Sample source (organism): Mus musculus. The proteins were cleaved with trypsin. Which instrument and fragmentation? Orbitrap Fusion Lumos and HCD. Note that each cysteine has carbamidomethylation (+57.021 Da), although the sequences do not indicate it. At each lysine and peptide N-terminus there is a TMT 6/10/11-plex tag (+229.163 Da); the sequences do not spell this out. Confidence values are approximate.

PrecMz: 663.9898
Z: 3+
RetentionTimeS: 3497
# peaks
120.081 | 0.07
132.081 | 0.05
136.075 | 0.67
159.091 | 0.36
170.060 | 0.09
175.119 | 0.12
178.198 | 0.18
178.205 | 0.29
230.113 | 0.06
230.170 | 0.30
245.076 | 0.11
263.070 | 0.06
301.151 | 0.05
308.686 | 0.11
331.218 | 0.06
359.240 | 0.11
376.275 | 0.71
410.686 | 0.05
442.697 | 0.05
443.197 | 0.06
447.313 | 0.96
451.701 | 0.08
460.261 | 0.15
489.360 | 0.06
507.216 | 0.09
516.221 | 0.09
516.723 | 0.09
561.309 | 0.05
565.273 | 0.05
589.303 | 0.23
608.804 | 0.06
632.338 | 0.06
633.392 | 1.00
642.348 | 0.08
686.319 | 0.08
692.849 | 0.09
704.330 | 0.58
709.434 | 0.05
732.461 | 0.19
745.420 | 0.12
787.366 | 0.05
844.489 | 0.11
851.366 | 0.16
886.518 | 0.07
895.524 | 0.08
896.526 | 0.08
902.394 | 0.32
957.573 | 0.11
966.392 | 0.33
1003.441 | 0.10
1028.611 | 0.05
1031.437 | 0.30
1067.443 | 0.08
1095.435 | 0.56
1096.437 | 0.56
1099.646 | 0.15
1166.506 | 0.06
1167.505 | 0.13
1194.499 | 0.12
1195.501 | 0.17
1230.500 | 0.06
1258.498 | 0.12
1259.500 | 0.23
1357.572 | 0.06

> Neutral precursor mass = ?
Result 1988.948 Da; calc: (m/z − 1.00728) × 3.

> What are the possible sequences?
TEEDM[Oxidation]DEYVWAK
P(correct): 0.99

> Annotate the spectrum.
376.275 y_1
447.313 y_2
633.392 y_3
732.461 y_4
895.524 y_5
331.218 b_1
460.261 b_2
589.303 b_3
704.330 b_4
851.366 b_5
966.392 b_6
1095.435 b_7
1258.498 b_8
1357.572 b_9
308.686 y_3-NH3++
686.319 b_4-H2O
787.366 b_5-CH4SO
902.394 b_6-CH4SO
1031.437 b_7-CH4SO
1194.499 b_8-CH4SO
561.309 a_3
1067.443 a_7
1230.500 a_8
245.076 internal ED
263.070 internal DM[Oxidation]
136.075 immonium Y
159.091 immonium W
230.170 whole tag
896.526 y_5 isotope
1096.437 b_7 isotope
1195.501 b_8-CH4SO isotope

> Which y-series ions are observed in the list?
y1, y2, y3, y4 and y5.

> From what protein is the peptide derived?
Small ribosomal subunit protein mS35 (Mrps35, Q8BJZ4), residues 241 to 252.

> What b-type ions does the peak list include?
b1, b2, b3, b4, b5, b6, b7, b8 and b9.